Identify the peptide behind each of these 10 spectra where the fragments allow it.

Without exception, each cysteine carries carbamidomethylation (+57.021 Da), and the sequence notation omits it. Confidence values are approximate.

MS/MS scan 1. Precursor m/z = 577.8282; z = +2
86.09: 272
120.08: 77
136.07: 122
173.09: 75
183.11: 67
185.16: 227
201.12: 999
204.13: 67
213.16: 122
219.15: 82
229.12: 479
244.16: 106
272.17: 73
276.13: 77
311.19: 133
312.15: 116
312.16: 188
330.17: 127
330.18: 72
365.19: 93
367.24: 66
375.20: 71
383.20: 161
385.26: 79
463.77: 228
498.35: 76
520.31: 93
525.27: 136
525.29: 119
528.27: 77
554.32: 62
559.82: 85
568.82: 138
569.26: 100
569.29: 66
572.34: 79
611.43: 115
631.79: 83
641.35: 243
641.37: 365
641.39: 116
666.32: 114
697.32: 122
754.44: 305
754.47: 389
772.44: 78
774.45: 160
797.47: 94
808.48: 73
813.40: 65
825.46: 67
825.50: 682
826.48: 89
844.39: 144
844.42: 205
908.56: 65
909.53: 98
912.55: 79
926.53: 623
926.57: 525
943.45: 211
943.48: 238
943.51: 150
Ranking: unassigned
Neutral mass: 1153.642 Da

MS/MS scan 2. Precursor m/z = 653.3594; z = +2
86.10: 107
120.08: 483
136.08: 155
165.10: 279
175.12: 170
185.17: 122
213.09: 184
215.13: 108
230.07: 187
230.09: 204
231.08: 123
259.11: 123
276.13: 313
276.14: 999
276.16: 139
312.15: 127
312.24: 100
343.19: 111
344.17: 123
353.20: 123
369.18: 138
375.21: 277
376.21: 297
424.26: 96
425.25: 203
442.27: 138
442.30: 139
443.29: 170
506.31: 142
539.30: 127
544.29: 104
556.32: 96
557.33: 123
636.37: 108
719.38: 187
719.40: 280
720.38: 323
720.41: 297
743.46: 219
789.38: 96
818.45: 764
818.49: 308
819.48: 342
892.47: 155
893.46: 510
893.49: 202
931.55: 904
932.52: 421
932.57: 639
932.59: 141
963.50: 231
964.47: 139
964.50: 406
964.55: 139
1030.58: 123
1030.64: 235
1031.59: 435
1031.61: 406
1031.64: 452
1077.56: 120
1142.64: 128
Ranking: none found
Neutral mass: 1304.704 Da

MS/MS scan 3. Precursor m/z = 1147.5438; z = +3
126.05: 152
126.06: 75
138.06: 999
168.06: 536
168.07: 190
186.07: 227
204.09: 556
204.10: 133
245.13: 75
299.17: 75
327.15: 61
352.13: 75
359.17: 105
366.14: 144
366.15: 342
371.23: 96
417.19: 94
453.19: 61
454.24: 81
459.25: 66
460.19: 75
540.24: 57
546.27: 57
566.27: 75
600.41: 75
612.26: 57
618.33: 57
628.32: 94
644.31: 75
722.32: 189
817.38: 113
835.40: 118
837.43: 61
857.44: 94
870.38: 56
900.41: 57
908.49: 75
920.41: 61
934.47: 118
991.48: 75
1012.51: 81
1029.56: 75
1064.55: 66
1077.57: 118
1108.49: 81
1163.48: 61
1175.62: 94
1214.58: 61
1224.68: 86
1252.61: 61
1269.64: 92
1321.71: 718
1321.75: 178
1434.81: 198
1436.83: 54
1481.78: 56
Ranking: none found
Neutral mass: 3439.610 Da

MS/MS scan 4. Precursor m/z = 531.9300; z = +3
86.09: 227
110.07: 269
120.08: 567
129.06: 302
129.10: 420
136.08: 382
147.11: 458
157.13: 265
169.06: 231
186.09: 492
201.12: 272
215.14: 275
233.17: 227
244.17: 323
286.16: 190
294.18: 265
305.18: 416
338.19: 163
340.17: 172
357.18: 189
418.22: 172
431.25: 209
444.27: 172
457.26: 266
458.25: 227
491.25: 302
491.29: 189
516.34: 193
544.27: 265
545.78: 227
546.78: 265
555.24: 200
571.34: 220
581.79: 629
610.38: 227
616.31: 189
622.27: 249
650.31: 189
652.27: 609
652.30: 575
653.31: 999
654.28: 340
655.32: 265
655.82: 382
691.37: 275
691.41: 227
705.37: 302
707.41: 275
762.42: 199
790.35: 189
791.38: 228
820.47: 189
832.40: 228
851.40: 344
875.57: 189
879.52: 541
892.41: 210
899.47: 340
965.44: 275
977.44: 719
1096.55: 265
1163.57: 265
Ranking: no confident match
Neutral mass: 1592.768 Da

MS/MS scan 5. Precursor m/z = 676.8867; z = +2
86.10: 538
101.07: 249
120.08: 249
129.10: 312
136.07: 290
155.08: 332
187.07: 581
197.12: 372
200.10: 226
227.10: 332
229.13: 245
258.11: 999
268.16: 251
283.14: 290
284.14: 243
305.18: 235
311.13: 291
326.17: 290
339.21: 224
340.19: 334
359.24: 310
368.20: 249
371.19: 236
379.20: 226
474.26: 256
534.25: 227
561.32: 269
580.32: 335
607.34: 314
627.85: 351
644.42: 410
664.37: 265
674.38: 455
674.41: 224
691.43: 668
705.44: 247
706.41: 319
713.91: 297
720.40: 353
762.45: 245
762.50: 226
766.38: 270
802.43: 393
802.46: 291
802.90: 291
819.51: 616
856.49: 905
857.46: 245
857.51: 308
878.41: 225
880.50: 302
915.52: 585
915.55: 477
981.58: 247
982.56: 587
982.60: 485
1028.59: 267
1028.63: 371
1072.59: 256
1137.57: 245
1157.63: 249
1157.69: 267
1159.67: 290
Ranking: unidentified
Neutral mass: 1351.759 Da

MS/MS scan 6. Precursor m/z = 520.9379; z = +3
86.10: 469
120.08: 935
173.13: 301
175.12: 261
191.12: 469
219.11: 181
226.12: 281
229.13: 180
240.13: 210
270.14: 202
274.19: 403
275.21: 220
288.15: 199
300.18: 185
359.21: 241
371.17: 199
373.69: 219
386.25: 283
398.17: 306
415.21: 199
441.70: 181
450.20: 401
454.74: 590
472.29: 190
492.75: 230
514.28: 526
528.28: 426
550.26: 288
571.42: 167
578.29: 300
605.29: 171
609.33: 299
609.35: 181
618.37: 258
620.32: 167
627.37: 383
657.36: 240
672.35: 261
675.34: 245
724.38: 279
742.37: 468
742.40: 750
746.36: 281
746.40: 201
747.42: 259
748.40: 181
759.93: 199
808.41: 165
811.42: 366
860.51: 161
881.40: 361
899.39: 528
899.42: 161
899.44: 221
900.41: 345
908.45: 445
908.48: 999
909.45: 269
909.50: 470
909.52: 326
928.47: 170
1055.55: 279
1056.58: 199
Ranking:
- FASTVFPSDHIPSR, probability 0.98
Formula: C71H105N19O21
From protein: Proteasome adapter and scaffold protein ECM29 (ECPAS, Q5VYK3)
Residues: 503-516
Neutral mass: 1559.792 Da
Peak annotations: 175.12 (y1 +R); 359.21 (y3 +PS); 472.29 (y4 +I); 609.35 (y5 +H); 724.38 (y6 +D); 811.42 (y7 +S); 908.45 (y8 +P); 219.11 (b2 +FA); 191.12 (a2); 86.10 (imm(L/I)); 120.08 (imm(F))

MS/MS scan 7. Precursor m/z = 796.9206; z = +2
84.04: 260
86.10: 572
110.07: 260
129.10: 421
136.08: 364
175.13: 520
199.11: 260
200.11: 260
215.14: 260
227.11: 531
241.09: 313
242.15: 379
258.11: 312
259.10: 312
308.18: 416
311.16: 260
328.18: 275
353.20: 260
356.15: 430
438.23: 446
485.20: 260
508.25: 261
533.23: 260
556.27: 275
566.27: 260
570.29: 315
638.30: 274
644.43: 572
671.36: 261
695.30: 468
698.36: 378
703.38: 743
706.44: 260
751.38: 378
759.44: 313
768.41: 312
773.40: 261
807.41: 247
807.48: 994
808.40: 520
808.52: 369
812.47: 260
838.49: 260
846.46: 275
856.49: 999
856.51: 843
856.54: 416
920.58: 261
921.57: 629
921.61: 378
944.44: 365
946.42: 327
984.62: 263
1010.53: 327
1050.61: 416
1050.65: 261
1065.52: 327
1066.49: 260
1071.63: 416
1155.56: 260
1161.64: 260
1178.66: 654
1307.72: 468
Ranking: none found
Neutral mass: 1591.827 Da

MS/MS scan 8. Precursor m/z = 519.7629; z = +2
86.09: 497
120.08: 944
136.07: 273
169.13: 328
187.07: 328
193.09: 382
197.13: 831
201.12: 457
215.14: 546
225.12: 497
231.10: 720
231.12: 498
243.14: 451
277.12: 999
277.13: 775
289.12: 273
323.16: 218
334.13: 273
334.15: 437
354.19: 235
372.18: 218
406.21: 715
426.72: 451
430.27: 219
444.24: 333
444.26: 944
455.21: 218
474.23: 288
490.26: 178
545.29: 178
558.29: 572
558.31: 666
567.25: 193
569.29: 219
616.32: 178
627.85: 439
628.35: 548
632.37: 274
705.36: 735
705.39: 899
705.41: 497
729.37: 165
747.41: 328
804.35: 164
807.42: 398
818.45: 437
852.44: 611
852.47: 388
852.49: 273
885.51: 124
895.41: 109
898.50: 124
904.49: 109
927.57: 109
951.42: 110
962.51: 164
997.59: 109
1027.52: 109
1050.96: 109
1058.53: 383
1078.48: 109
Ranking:
- DAFFNPATR, probability 0.60
Neutral mass: 1037.511 Da
Peak annotations: 444.26 (y4); 558.29 (y5 +N); 705.36 (y6 +F); 852.44 (y7 +F); 426.72 (y7^2); 187.07 (b2 +DA); 334.13 (b3 +F); 120.08 (imm(F))

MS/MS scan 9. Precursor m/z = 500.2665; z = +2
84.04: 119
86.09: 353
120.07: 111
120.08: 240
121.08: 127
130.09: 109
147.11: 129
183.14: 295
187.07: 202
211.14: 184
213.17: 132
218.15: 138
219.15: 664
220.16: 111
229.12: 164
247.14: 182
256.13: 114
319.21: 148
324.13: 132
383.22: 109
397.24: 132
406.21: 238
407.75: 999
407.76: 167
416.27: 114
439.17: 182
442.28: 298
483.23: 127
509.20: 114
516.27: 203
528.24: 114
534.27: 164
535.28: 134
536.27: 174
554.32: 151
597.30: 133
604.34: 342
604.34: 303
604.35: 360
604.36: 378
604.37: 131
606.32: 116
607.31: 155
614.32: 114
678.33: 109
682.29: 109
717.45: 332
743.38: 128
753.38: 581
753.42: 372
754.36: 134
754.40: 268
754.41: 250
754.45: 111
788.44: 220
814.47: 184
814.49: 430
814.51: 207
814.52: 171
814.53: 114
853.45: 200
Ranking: no peptide assigned
Neutral mass: 998.518 Da

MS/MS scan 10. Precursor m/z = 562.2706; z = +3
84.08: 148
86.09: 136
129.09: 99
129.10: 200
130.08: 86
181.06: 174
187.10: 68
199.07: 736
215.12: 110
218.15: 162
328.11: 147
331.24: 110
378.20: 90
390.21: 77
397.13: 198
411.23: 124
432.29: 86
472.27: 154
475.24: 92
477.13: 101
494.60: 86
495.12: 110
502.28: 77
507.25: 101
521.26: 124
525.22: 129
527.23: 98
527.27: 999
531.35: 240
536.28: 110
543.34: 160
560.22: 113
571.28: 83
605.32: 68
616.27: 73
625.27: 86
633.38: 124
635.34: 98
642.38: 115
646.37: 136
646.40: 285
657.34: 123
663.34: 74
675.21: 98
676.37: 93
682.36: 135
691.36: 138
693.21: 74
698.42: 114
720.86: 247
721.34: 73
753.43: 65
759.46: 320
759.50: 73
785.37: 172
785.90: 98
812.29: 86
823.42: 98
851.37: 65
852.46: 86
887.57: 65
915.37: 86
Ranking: no peptide assigned
Neutral mass: 1683.790 Da

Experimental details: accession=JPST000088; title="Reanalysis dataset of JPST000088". The origin of the sample is Homo sapiens. Protein digestion was performed with trypsin. The instrument used was TripleTOF 5600.